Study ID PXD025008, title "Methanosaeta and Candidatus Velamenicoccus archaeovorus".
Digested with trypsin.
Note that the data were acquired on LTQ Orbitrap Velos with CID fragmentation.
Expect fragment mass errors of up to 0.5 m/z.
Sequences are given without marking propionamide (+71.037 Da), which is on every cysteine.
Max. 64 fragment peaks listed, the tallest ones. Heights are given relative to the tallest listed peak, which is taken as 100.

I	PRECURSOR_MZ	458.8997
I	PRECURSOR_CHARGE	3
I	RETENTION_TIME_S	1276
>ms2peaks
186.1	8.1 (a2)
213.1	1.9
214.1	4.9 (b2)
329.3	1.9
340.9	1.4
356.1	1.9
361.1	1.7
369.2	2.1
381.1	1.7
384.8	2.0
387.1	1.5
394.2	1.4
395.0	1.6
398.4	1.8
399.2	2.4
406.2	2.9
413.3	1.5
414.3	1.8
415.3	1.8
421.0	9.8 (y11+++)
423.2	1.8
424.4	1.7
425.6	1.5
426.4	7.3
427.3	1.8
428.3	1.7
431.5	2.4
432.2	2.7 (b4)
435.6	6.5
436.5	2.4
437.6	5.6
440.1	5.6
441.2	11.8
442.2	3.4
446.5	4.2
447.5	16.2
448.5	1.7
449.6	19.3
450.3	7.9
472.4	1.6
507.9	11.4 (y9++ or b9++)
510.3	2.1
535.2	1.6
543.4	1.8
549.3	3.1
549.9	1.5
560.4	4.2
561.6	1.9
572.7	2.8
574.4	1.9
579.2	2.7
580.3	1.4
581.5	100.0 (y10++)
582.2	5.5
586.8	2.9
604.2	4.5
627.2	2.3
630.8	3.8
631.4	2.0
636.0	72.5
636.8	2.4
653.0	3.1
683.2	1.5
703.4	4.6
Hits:
  NVM(+15.99)ANHLAM(+15.99)ITK	0.95
Elemental formula: C57H99N17O18S2
Calculated monoisotopic mass: 1373.6795 Da
Mass error: -1.7 ppm
Bond coverage: 3 of 11
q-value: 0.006
Precursor neutral mass: 1373.677 Da